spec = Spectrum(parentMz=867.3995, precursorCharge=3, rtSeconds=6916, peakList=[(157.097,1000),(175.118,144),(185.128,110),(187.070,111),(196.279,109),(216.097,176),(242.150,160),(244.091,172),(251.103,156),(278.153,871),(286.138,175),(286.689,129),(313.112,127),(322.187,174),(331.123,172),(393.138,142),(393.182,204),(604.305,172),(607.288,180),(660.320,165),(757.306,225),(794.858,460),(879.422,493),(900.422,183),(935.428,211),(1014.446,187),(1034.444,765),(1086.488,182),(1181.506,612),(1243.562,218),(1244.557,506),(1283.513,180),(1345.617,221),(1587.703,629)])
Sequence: GVESGGEVQGLPAHTFPTDDGGVDMK - 0.90
PTMs: none
Elemental formula: C110H170N30O41S
Calculated monoisotopic mass: 2599.1860 Da
Error: -3.6 ppm
Explained intensity: 55%
Bond coverage: 9 of 25
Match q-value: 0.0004
Source protein: Type VI secretion system sheath protein TssC1 (tssC1, Q9I748)
Protein positions: 305-330
Order taken from the database: G1-V2, S4-Q9, P12-T15, P17-V23, M25-K26
Fragment ions: [(278.153, "y2"), (393.182, "y3"), (1034.444, "y10"), (1181.506, "y11"), (1587.703, "y15"), (879.422, "y17++"), (157.097, "b2"), (286.138, "b3"), (900.422, "b10"), (187.070, "GE internal"), (244.091, "GGE internal"), (331.123, "ESGG internal")]

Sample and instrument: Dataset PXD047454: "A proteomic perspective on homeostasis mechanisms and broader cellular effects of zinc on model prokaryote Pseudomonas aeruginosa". The material is from Pseudomonas aeruginosa PAO1. Experimental condition: material: cells; medium: M9 minimal medium; time: 16 h (mid-log phase). Digested with trypsin. Spectrometer: Q Exactive.